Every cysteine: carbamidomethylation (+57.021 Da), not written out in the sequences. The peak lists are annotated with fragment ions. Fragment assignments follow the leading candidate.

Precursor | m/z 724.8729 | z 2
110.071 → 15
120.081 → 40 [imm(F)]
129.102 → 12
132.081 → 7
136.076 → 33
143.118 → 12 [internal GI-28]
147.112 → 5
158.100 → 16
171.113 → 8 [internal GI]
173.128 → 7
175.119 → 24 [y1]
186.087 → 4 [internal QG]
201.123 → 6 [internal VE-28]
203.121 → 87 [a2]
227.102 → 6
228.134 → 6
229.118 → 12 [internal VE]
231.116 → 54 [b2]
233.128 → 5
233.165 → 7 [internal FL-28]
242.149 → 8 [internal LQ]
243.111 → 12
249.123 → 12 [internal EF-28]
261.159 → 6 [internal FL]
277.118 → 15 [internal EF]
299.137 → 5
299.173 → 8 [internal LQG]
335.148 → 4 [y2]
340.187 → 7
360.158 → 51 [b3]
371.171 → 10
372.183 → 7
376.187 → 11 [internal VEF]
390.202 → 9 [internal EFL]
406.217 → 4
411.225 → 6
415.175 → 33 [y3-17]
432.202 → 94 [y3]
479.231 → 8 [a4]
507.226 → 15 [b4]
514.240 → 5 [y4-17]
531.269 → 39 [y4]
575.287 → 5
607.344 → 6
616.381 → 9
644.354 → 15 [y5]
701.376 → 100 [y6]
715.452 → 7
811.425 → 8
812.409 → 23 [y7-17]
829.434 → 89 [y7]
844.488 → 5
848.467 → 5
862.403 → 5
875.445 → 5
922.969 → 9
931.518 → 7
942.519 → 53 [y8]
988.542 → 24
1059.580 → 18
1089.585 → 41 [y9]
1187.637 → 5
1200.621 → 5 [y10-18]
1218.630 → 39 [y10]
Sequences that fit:
- MVEFLQGIVPCR - very high, 99%
Mods: only the fixed ones
Formula: C64H105N17O17S2
Calculated mass: 1447.7316 Da
Mass error: -0.2 ppm
Intensity explained: 77%
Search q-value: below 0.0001
Protein: 60S ribosomal export protein NMD3 (Nmd3, Q99L48)
Taxon: Mus musculus
Precursor neutral mass: 1447.731 Da
Residues whose order the peaks leave open: M1-V2

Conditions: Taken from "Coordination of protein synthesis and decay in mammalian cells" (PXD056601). The sample derives from Mus musculus. The study asks how changes in global protein synthesis rates alter protein degradation and dilution rates in mammalian cells. It combines live-cell imaging and modelling with label-free proteomics of mouse fibroblasts (NIH/3T3) and mouse embryonic stem cells (CGR8) treated with cycloheximide or DMSO vehicle. Protease for the digest: trypsin. Instrument: Orbitrap Exploris 480; fragmentation: HCD.